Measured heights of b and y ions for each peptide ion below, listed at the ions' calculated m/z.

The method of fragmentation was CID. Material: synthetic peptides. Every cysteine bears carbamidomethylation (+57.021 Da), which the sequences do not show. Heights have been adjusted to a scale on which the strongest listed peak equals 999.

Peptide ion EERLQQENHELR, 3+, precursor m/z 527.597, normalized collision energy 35
175.119=179 "y(1)";208.100=11 "b(3)++";209.126=17 "y(3)++";259.092=60 "b(2)";277.656=724 "y(4)++";288.203=541 "y(2)";328.672=86 "b(5)++";334.677=889 "y(5)++"
392.701=83 "b(6)++";399.199=310 "y(6)++";415.194=245 "b(3)";417.246=971 "y(3)";457.222=182 "b(7)++";463.228=150 "y(7)++";514.244=113 "b(8)++";528.278=5 "b(4)"
554.305=999 "y(4)";582.773=524 "b(9)++";583.799=396 "y(9)++";647.295=779 "b(10)++";656.336=488 "b(5)";661.850=309 "y(10)++";668.347=858 "y(5)";703.837=362 "b(11)++"
726.371=153 "y(11)++";784.395=222 "b(6)";797.390=372 "y(6)";913.437=512 "b(7)";925.449=239 "y(7)";1027.480=286 "b(8)"

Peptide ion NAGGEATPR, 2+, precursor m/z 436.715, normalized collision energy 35
175.119=224 "y(1)";186.087=384 "b(2)";222.632=153 "y(4)++";243.109=117 "b(3)";272.172=403 "y(2)";287.153=100 "y(5)++";300.130=105 "b(4)";344.175=111 "y(7)++"
373.219=358 "y(3)";379.693=304 "y(8)++";429.173=422 "b(5)";444.257=470 "y(4)";500.210=153 "b(6)";573.299=316 "y(5)";601.258=203 "b(7)";630.321=251 "y(6)"
687.342=999 "y(7)";698.310=125 "b(8)";758.379=41 "y(8)"

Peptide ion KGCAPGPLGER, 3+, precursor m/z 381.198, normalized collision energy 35
175.119=36 "y(1)";181.095=17 "y(3)++";186.124=8 "b(2)";209.099=5 "b(4)++";237.637=4 "y(4)++";257.626=100 "b(5)++";286.136=976 "b(6)++";286.164=976 "y(5)++"
304.162=54 "y(2)";314.674=8 "y(6)++";334.663=634 "b(7)++";346.154=61 "b(3)";361.183=999 "y(3)";363.201=358 "y(7)++";391.205=190 "b(8)++";398.719=92 "y(8)++"
417.191=241 "b(4)";419.716=54 "b(9)++";474.267=248 "y(4)";478.735=39 "y(9)++";484.237=20 "b(10)++";514.244=162 "b(5)";571.266=922 "b(6)";571.320=922 "y(5)"
628.341=56 "y(6)";668.318=7 "b(7)";725.394=10 "y(7)";796.431=2 "y(8)";838.424=1 "b(9)"

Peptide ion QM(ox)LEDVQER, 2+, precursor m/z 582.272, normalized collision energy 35
175.119=51 "y(1)";276.101=80 "b(2)";304.162=274 "y(2)";323.661=1 "y(5)++";388.183=2 "y(6)++";389.185=25 "b(3)";432.220=893 "y(3)";444.725=163 "y(7)++"
518.228=42 "b(4)";518.242=42 "y(8)++";531.289=392 "y(4)";633.255=60 "b(5)";646.315=999 "y(5)";732.323=31 "b(6)";775.358=556 "y(6)";860.382=12 "b(7)"
888.442=487 "y(7)";989.424=16 "b(8)";1035.478=2 "y(8)"

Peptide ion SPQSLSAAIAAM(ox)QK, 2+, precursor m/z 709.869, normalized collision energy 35
275.171=32 "y(2)";313.151=48 "b(3)";400.183=54 "b(4)";410.223=14 "y(8)++";422.207=314 "y(3)";493.244=459 "y(4)";510.281=9 "y(10)++";513.267=163 "b(5)"
564.281=712 "y(5)";600.299=115 "b(6)";617.827=74 "y(12)++";666.353=76 "y(13)++";671.336=102 "b(7)";677.365=571 "y(6)";742.373=154 "b(8)";748.402=463 "y(7)"
819.439=400 "y(8)";855.457=258 "b(9)";906.471=999 "y(9)";926.494=246 "b(10)";997.531=203 "b(11)";1019.555=150 "y(10)";1106.587=207 "y(11)";1144.567=50 "b(12)"
1234.646=44 "y(12)";1272.625=36 "b(13)"

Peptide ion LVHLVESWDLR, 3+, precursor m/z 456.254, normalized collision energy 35
175.119=57 "y(1)";202.119=12 "y(3)++";213.160=61 "b(2)";232.155=1 "b(4)++";281.689=84 "b(5)++";288.203=660 "y(2)";295.158=235 "y(4)++";338.674=483 "y(5)++"
346.211=376 "b(6)++";350.219=54 "b(3)";389.727=259 "b(7)++";403.196=999 "y(6)++";403.230=999 "y(3)";452.730=1 "y(7)++";463.303=60 "b(4)";482.766=238 "b(8)++"
509.272=9 "y(8)++";540.280=339 "b(9)++";562.371=240 "b(5)";577.801=47 "y(9)++";589.309=378 "y(4)";596.822=24 "b(10)++";627.336=24 "y(10)++";676.341=405 "y(5)"
691.414=372 "b(6)";778.446=203 "b(7)";805.384=70 "y(6)";904.452=1 "y(7)";964.525=4 "b(8)";1017.536=1 "y(8)";1079.552=4 "b(9)"